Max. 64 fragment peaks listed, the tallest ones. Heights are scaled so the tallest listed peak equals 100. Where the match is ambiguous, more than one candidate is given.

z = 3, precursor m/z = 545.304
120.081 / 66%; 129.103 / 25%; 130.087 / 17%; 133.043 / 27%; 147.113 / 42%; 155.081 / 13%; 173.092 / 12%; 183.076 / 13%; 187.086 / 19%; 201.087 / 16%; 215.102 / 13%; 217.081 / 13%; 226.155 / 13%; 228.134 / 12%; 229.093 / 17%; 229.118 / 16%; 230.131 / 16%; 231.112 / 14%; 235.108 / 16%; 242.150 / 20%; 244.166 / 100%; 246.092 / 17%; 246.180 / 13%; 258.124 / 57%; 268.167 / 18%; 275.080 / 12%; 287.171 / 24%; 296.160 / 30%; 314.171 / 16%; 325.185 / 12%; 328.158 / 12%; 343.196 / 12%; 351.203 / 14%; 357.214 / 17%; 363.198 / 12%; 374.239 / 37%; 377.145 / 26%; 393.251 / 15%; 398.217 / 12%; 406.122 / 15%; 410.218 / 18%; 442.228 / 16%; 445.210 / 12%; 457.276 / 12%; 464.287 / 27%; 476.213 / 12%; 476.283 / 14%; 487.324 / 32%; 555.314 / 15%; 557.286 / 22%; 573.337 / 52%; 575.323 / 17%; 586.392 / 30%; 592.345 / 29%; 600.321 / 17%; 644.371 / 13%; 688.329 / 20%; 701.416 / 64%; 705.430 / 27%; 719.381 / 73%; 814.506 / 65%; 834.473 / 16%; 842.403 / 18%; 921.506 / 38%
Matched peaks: y1 +K at 147.113; y2 +V at 246.180; y3 +F at 393.251; y4 +A at 464.287; y5 +Q at 592.345; y6 +L at 705.430; y7 +E at 834.473; y8 +S at 921.506; b2 +AW at 258.124; y1-18 at 129.103; y1-17 at 130.087; y5-17 at 575.323; a2 at 230.131; internal IQT-18 at 325.185; internal IQT at 343.196; internal ELQA at 442.228; Imm-F at 120.081
Hits:
1. AWIQTLSELQAFVK | high
Mods: none
Theoretical neutral mass: 1632.8875 Da
Explained intensity: 29%
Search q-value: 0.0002
Protein match: C-CAP/cofactor C-like domain-containing protein (PSYICH_LOCUS6507, A0A9P0CT59)
Taxon: Psylliodes chrysocephalus
Observed mass: 1632.890 Da
Residues whose order the peaks leave open: A1-W2, I3-L6
Probable second peptide in the scan: EAIMNC[Carbamidomethyl]VIDVLNLK/3 at m/z 544.62, with b2 at 201.087; b3 at 314.171; y3 at 374.239; b4 at 445.210; y4 at 487.324; y5 at 586.392; y6 at 701.416; y7 at 814.506

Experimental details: The sample material stems from Psylliodes chrysocephalus. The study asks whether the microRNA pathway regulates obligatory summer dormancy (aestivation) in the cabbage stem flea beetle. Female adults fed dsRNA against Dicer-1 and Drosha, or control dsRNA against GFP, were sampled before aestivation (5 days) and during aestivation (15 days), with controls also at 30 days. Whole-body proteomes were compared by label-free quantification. Sample conditions: material: whole body, adult females (pool of 4). The proteins underwent trypsin digestion. Fragmentation by HCD; spectra measured on Q Exactive.